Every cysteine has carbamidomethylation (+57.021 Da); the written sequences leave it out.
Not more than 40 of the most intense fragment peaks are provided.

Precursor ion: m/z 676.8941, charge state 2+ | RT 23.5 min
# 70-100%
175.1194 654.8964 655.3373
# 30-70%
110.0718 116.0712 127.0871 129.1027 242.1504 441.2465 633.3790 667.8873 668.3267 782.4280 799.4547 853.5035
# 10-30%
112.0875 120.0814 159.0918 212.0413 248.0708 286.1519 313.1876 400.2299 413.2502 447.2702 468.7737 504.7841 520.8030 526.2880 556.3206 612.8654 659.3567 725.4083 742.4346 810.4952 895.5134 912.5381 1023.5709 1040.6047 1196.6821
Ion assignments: 175.1194 [y1 +R] | 742.4346 [y7] | 799.4547 [y8 +G] | 400.2299 [y8++] | 912.5381 [y9 +L] | 1040.6047 [y11 +GA] | 520.8030 [y11++] | 556.3206 [y12++ +A] | 612.8654 [y13++ +L] | 242.1504 [b3 +GAL] | 313.1876 [b4 +A] | 441.2465 [b6 +GA] | 725.4083 [y7-NH3] | 782.4280 [y8-NH3] | 895.5134 [y9-NH3] | 1023.5709 [y11-NH3] | 413.2502 [a6] | 667.8873 [prec-H2O++] | 112.0875 [immonium R-NH3]
Candidate: GALAGALGPVTGGRR, probability 99%
Modified residues: none
Theoretical neutral mass: 1351.7684 Da
Error: +3.9 ppm
Share of listed intensity explained: 49%
Bond coverage: 7 of 14
Protein: Uncharacterized oxidoreductase YrpG (yrpG, A0A0S4KXN7)
Residues: 216-230
Neutral mass: 1351.774 Da

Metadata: The analysed material came from Candidatus Nitrospira inopinata. The protease used was trypsin. Fragmentation by HCD; spectra measured on Q Exactive HF.